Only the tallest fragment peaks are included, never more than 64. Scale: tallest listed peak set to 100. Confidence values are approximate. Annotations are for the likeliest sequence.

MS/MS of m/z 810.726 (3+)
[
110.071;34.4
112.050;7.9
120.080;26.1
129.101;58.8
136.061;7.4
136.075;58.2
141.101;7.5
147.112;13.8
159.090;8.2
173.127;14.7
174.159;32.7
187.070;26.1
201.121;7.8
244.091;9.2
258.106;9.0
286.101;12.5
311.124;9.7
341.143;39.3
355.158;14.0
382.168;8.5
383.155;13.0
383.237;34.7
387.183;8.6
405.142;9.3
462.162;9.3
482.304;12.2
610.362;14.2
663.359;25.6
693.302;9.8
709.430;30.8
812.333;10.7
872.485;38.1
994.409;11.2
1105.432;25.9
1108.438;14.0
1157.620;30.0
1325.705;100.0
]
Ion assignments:
| m/z | ion |
|---|---|
| 110.071 | imm(H) |
| 129.101 | y1-18 |
| 136.075 | imm(Y) |
| 147.112 | y1 |
| 173.127 | a2 |
| 187.070 | int GE |
| 201.121 | b2 |
| 244.091 | int GEG |
| 258.106 | int GEA |
| 341.143 | int PAGD |
| 383.237 | y3 |
| 387.183 | b4 |
| 405.142 | int AGEM(+15.99) |
| 482.304 | y4 |
| 610.362 | y5 |
| 663.359 | y12^2 |
| 709.430 | y6 |
| 812.333 | b9-18 |
| 872.485 | y7 |
| 1105.432 | b12 |
| 1157.620 | y10 |
| 1325.705 | y12 |
Rank 1: LSGEGEAGEM(+15.99)GAPAGDLYVQVHVK, 90%
Modified residues: oxidation on M10
Formula: C104H164N28O37S
Theoretical neutral mass: 2429.1533 Da
Matched intensity: 76%
Backbone bonds with an ion: 10 of 23
Taxon: Vibrio cholerae

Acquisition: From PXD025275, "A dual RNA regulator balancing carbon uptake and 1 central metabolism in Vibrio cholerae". The sample was sourced from Vibrio cholerae O1 biovar El Tor str. N16961. Conditions of this sample: material: cell lysate immunoprecipitate; genotype: wild type with SPA-tagged vcdP over-expression plasmid; treatment: anti-FLAG pull-down; medium: LB; time: mid-log phase. Protein digestion was performed with trypsin. Data were collected with HCD fragmentation on Q Exactive Plus.